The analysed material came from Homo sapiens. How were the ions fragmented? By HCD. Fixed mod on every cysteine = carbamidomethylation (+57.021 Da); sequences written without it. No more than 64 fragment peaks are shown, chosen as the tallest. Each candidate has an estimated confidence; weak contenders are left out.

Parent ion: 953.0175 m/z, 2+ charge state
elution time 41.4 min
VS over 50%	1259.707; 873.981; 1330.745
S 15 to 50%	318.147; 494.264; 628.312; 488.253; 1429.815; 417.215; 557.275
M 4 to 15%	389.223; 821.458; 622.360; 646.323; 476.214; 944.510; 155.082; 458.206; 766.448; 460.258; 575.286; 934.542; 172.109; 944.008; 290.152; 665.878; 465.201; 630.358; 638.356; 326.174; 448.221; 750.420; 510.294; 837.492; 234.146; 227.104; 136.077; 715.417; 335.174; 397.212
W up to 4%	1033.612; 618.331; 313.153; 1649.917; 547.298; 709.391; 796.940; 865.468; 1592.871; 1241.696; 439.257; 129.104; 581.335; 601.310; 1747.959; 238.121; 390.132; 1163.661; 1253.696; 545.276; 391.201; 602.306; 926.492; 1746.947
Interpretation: GTPGYVAPEVLAQKPYSK, 0.99
Modified residues: none; Molecular formula: C88H137N21O26; Calculated mass: 1904.0044 Da; Mass error: +8.4 ppm; Neutral mass: 1904.020 Da
Fragment matches: 234.146: y2+, 397.212: y3+, 494.264: y4+, 622.360: y5+, 750.420: y6+, 821.458: y7+, 934.542: y8+, 1033.612: y9+, 1259.707: y11+, 630.358: y11++, 1330.745: y12+, 665.878: y12++, 1429.815: y13+, 715.417: y13++, 1592.871: y14+, 796.940: y14++, 1746.947: y16+, 873.981: y16++, 313.153: b4+, 476.214: b5+, 575.286: b6+, 646.323: b7+, 129.104: y1-H2O+, 1241.696: y11-H2O+, 865.468: y16-NH3++, 238.121: b3-H2O+, 458.206: b5-H2O+, 557.275: b6-H2O+, 628.312: b7-H2O+, 448.221: a5+, 618.331: a7+, 944.008: p-H2O++, 944.510: p-NH3++, 155.082: int PG, 227.104: int PE, 318.147: int PGY, 326.174: int PEV, 389.223: int KPY, 391.201: int GYVA, 417.215: int PGYV, 439.257: int PEVL, 488.253: int PGYVA, 510.294: int PEVLA, 638.356: int PEVLAQ, 136.077: immonium Y, 1747.959: y16+ isotope